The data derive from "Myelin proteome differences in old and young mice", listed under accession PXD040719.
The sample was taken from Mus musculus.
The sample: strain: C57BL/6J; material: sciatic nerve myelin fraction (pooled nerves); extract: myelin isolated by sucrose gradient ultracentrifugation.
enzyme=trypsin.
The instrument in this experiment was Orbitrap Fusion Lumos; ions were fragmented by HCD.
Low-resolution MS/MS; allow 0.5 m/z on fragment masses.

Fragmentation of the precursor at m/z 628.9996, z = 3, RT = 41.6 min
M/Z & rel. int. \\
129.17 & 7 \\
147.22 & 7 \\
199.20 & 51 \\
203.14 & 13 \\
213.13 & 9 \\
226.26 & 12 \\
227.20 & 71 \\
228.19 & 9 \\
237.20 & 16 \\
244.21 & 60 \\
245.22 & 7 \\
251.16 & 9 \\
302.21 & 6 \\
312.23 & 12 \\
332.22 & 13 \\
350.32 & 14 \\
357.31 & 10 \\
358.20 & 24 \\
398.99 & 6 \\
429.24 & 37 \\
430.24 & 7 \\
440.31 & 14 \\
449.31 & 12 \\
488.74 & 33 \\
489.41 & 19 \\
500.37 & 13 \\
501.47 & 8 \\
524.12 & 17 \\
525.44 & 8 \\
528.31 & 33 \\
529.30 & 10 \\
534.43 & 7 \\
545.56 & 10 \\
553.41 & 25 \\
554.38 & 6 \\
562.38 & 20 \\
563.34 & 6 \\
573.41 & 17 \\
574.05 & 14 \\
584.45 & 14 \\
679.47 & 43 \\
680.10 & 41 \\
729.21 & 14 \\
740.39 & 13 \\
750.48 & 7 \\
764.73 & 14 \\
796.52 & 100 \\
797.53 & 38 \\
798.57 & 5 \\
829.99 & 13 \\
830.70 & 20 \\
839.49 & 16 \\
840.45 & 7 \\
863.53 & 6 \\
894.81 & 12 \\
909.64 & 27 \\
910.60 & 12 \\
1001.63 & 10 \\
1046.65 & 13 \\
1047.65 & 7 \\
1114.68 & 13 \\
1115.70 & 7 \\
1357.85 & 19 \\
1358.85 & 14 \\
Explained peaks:
147.22  y1
244.21  y2
357.31  y3
584.45  y5
350.32  y6^2+
796.52  y7
398.99  y7^2+
909.64  y8
1046.65  y9
524.12  y9^2+
573.41  y10^2+
1357.85  y12
679.47  y12^2+
729.21  y13^2+
764.73  y14^2+
829.99  y15^2+
894.81  y16^2+
227.20  b2
358.20  b3
429.24  b4
528.31  b5
740.39  b7
839.49  b8
488.74  b9^2+
545.56  b10^2+
129.17  y1-H2O
226.26  y2-H2O
199.20  a2
430.24  b4 13C
529.30  b5 13C
797.53  y7 13C
840.45  b8 13C
910.60  y8 13C
1047.65  y9 13C
1358.85  y12 13C
Sequences that fit:
#1 PEMAVPDVHLPDVQLPK (almost certain, 99%)
Molecular formula: C85H137N21O25S; Matched intensity: 69%; Bond coverage: 14 of 16; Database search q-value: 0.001; Source protein: Periaxin (Prx, O55103); Protein's organism: Mus musculus